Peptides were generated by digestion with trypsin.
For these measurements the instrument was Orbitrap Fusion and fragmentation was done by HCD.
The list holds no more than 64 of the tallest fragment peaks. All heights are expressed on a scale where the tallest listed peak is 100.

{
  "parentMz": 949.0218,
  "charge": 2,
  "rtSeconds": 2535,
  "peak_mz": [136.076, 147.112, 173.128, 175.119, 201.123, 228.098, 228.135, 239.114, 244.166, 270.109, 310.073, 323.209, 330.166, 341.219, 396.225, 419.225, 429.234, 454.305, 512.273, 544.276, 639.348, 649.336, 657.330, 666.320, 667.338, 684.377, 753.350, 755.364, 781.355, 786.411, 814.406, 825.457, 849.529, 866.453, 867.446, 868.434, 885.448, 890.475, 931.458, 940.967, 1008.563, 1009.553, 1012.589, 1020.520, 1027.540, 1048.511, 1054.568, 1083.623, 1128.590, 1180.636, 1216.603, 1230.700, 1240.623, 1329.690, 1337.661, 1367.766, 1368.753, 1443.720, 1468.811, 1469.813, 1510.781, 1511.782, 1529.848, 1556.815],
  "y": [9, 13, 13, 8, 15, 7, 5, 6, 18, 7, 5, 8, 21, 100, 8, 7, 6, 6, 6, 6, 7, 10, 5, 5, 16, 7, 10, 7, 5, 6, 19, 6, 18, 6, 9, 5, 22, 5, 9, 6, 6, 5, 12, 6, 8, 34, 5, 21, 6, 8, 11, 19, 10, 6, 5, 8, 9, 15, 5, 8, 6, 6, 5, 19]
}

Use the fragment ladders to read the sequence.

The precursor at m/z 949.0218, charge 2+, has a neutral mass of 1896.029 Da.

y-ion series, C-terminus onward, starting at 19.018 (water plus a proton):
y1 147.112: +128.094 = K
y2 244.166: +97.054 = P
y3 341.219: +97.053 = P
y4 454.305: +113.086 = L/I
y? 849.529: +395.224 = a stretch of undetermined residues
y? 1012.589: +163.060 = Y
y? 1083.623: +71.034 = A
y? 1230.700: +147.077 = F
y? 1367.766: +137.066 = H
y? 1468.811: +101.045 = T
Beyond the last y ion, up to the whole peptide (MH+): 428.23 = a stretch of undetermined residues

For the b series, read from the N-terminus and start from a proton (1.007):
b2 201.123: +200.116 = a gap that fits L/I + S, or T + V (order open)
b3 330.166: +129.043 = E
b4 429.234: +99.068 = V
b6 667.338: +238.104 = a gap that fits H + T (order open)
b7 814.406: +147.068 = F
b8 885.448: +71.042 = A
b9 1048.511: +163.063 = Y
b11 1216.603: +168.092 = a gap that fits A + P (order open)
b12 1329.690: +113.087 = L/I
b13 1443.720: +114.030 = N
b14 1556.815: +113.095 = L/I
From the last b ion to the whole peptide (MH+ - H2O): 322.21 = a stretch of undetermined residues

Together the steps give <gap 200.116>EVTHFAY<gap 168.092>LNLPPK, with each open stretch written as its mass. I and L are not distinguished.

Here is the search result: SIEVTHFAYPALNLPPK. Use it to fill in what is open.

Gap 200.116 -> SI (200.116)
Gap 168.092 -> PA (168.090)
Total: 1896.015 Da calculated, 1896.029 Da from the precursor.

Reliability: 99%
Fragment assignments: 136.08 = imm(Y), 147.11 = y1, 173.13 = a2, 201.12 = b2, 228.14 = int. LN, 239.11 = int. TH, 244.17 = y2, 323.21 = y3-H2O, 330.17 = b3, 341.22 = y3, 396.23 = int. PALN, 429.23 = b4, 454.31 = y4, 512.27 = b5-H2O, 639.35 = a6, 649.34 = b6-H2O, 667.34 = b6, 684.38 = y12++, 786.41 = a7, 814.41 = b7, 849.53 = y8, 867.45 = b8-H2O, 885.45 = b8, 1012.59 = y9, 1020.52 = a9, 1048.51 = b9, 1083.62 = y10, 1216.60 = b11, 1230.70 = y11, 1329.69 = b12, 1367.77 = y12, 1443.72 = b13, 1468.81 = y13, 1469.81 = y13 isotope, 1556.82 = b14